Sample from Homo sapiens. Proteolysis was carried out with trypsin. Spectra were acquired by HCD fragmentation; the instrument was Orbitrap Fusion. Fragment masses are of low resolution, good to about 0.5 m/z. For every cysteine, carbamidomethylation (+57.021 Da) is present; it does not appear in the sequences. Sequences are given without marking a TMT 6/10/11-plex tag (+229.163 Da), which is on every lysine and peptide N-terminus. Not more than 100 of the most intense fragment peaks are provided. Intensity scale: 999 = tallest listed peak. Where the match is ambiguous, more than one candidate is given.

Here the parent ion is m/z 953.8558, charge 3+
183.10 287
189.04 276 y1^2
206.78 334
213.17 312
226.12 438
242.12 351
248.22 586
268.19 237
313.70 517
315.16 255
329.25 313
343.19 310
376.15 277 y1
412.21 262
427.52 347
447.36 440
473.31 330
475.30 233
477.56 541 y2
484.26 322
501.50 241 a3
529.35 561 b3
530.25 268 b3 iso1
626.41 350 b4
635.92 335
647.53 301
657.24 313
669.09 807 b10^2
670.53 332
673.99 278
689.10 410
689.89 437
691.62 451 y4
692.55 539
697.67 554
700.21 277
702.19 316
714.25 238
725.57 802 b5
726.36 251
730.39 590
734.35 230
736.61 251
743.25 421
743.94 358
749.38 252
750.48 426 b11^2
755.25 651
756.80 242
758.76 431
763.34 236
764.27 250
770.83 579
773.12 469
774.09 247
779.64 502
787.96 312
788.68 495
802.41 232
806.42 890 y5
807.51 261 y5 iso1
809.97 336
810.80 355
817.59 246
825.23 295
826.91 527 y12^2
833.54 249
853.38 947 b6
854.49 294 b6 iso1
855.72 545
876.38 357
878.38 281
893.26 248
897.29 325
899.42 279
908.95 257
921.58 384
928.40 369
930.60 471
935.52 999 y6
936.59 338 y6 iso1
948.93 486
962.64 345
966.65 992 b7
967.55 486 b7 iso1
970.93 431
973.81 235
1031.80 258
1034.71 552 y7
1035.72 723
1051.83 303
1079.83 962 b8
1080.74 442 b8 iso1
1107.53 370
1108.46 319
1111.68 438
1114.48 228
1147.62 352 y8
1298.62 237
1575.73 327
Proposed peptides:
#1 NNAPVQILQEYVNLVEDVDTK | almost certain, 99%
Monoisotopic mass: 2858.5431 Da; Precursor error: +0.9 ppm; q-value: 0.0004; Protein match: Spermatogenesis-defective protein 39 homolog (VIPAS39, Q9H9C1); Measured neutral mass: 2858.546 Da